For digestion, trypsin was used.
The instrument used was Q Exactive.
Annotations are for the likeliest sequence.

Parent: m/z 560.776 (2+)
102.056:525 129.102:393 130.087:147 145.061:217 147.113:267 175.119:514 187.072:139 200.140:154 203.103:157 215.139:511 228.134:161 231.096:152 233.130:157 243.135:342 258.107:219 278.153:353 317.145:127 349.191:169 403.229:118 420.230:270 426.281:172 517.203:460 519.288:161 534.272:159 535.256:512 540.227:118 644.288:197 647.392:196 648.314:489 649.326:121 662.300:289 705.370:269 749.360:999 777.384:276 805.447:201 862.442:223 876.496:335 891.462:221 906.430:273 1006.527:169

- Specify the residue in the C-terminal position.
  It is arginine (R).

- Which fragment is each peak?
  175.119  y1+
403.229  y3+
534.272  y4+
648.314  y5+
749.360  y6+
862.442  y7+
145.061  b2+

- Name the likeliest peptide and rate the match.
  SGNLTNMLDR
Probability correct: 99%

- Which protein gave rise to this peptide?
  YggT family protein (TPE_0885, S6A3A3, Treponema pedis), residues 129 to 138.